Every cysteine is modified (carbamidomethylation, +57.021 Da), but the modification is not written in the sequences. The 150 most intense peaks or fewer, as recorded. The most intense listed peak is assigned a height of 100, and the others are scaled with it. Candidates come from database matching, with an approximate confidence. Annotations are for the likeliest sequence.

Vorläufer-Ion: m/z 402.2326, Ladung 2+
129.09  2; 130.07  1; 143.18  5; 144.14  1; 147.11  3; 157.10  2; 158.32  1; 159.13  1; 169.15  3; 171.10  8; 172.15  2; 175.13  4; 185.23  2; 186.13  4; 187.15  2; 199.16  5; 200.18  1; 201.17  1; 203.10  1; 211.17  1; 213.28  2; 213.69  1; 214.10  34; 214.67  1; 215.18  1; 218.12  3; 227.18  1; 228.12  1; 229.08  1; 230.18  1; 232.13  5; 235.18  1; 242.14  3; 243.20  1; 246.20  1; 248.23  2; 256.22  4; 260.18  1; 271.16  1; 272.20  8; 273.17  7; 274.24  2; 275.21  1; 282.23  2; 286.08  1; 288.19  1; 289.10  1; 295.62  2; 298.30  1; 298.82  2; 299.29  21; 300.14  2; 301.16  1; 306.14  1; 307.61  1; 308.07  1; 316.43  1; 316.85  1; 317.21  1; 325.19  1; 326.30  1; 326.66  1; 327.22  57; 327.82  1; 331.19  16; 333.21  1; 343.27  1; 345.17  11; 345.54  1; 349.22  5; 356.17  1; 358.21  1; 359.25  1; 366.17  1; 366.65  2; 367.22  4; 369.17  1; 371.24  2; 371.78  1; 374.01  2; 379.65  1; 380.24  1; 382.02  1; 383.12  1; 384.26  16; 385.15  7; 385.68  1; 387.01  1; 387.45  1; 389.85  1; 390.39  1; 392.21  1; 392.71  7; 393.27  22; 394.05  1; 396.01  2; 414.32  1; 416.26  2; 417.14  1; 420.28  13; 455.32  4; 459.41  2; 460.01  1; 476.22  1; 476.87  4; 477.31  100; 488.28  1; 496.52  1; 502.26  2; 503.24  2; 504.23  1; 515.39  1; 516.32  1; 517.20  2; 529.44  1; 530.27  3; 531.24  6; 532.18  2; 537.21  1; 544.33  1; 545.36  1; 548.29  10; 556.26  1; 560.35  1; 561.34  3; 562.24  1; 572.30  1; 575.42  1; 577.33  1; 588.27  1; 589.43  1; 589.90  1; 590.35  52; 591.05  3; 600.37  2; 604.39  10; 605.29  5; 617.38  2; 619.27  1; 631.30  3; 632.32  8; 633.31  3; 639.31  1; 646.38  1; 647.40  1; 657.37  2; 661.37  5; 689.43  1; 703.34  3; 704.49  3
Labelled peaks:
y1 +K	147.11
y2 +T	248.23
y3 +T	349.22
y4 +A	420.28
y5 +G	477.31
y6 +L	590.35
y7(2+) +V	345.17
b3 +GGV	214.10
b4 +L	327.22
b5 +G	384.26
b6 +A	455.32
y3-18	331.19
a3	186.13
precursor-18(2+)	393.27
Rank 1: GGVLGATTK (high)
Modified residues: none
Molecular formula: C34H62N10O12
Bonds covered: 7 of 8
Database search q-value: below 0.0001
From protein: Calmodulin (AB1Y20_001329, A0AB34KD48)
Measured neutral mass: 802.451 Da

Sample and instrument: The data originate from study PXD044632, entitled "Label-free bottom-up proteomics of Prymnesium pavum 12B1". Sample organism: Prymnesium parvum. Sample details: strain: 12B1; material: lyophilized cell pellet; extract: tryptic peptides (urea/SDS lysate). enzyme=trypsin. How were the spectra acquired? On Orbitrap Fusion, using CID. Expect fragment mass errors of up to 0.5 m/z.